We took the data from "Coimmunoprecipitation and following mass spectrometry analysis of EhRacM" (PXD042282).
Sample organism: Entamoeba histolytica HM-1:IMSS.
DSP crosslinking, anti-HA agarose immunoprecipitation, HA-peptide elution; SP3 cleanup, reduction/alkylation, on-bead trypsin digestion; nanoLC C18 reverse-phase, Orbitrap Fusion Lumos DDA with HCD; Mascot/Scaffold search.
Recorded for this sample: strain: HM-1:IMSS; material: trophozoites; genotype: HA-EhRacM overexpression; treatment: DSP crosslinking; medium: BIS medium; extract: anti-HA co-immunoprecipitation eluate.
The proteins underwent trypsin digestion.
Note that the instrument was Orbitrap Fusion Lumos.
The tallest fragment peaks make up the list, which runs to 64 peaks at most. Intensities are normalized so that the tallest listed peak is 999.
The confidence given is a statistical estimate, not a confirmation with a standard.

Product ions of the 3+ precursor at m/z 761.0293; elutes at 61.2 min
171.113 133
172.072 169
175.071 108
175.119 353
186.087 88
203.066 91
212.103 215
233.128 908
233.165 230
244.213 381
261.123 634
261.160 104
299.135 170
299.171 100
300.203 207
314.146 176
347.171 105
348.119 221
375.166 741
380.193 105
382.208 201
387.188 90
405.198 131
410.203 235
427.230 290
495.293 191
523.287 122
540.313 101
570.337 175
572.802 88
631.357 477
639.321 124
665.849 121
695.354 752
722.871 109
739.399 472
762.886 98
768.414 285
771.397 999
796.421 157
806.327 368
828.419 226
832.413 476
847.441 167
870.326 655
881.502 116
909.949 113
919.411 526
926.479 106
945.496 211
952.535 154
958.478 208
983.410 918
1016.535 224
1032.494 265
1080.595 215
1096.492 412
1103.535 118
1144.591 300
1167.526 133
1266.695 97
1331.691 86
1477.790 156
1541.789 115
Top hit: DSYPYNPNSVQALHPM[Oxidation]YLR [almost certain]
Mods: oxidation on M16; Explained intensity: 49%; Bonds covered: 13 of 18; Protein: 4-alpha-glucanotransferase (EHI_148560, C4LT26); Location: 305-323
Fragment matches: 175.071 a2, 175.119 y1, 203.066 b2, 299.135 internal-PNS, 299.171 internal-VQA, 348.119 b3-H2O, 375.166 internal-PYN, 572.802 y9(2+), 631.357 y5-CH4SO, 639.321 y16(3+), 665.849 y11(2+), 695.354 y5, 722.871 y12(2+), 739.399 y13-CH4SO(2+), 762.886 y13-NH3(2+), 768.414 y6-CH4SO, 771.397 y13(2+), 796.421 y14-CH4SO(2+), 828.419 y14(2+), 832.413 y6, 881.502 y7-CH4SO, 909.949 y15(2+), 926.479 y16-CH4SO(2+), 945.496 y7, 952.535 y8-CH4SO, 958.478 y16(2+), 1016.535 y8, 1080.595 y9-CH4SO, 1144.591 y9, 1266.695 y11-CH4SO, 1477.790 y13-CH4SO, 1541.789 y13